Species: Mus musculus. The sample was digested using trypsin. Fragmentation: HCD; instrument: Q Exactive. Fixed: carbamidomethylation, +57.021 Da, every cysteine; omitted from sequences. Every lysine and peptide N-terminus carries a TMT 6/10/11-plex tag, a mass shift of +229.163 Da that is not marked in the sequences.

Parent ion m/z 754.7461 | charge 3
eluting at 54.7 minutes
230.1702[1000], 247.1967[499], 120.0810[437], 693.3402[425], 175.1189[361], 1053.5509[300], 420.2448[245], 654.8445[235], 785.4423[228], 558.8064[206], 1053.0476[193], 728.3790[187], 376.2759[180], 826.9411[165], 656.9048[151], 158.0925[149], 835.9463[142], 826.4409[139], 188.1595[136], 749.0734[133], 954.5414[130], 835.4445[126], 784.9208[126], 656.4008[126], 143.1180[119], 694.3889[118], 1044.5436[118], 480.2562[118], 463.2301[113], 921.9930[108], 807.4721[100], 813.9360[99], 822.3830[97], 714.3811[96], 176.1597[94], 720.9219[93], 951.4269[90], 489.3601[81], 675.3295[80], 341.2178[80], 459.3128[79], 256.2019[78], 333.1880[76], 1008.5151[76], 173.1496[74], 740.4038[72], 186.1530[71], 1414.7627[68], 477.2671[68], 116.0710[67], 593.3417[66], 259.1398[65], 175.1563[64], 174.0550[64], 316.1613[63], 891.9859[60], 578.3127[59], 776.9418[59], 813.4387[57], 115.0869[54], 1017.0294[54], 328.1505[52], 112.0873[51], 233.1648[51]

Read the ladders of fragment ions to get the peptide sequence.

At charge 3+, a precursor m/z of 754.7461 gives a neutral mass of 2261.216 Da.

y series, reading in from the C-terminus, initial value water plus a proton (19.018):
y1 175.1189: +156.1011 = R
y3 333.1880: +158.0691 = a gap that fits A + S, or G + T (order open)
y4 480.2562: +147.0682 = F
y5 593.3417: +113.0855 = L/I
y6 694.3889: +101.0472 = T
y7 807.4721: +113.0832 = L/I
y8 954.5414: +147.0693 = F
Delta (MH+ - last y): 1307.68 = residues not identified by this step

b series read N-terminus first; origin at a proton (1.007):
b1 420.2448: +419.2375 = W(+3.99) with the terminal +229.16
b2 477.2671: +57.0223 = G
b3 578.3127: +101.0456 = T
b4 693.3402: +115.0275 = D
b5 822.3830: +129.0428 = E
b6 951.4269: +129.0439 = E

Joining the ladders at b 951.4269 and y 954.5414: 357.26 = K(+229.16)

So far the sequence reads W(kyn)GTDEEKFLTLF<gap 158.0691>R, with masses in place of the unread parts. Read L as L or I.

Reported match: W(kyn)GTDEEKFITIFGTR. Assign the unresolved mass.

158.0691 = GT (calculated 158.069)
Peptide mass: 2261.210 Da (calculated).

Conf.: highly likely
Fragment annotation:
mz,ion
175.1189,y1
333.1880,y3
480.2562,y4
593.3417,y5
694.3889,y6
807.4721,y7
954.5414,y8
656.4008,y9^2+
720.9219,y10^2+
785.4423,y11^2+
921.9930,y14^2+
420.2448,b1
477.2671,b2
578.3127,b3
693.3402,b4
822.3830,b5
951.4269,b6
654.8445,b7^2+
728.3790,b8^2+
784.9208,b9^2+
835.4445,b10^2+
891.9859,b11^2+
158.0925,y1-17
259.1398,y2-17
316.1613,y3-17
463.2301,y4-17
675.3295,b4-18
826.4409,b10-18^2+
749.0734,parent-17^3+
112.0873,immonium R-17
120.0810,immonium F
230.1702,intact tag
656.9048,y9^2+ 13C
826.9411,b10-18^2+ 13C
835.9463,b10^2+ 13C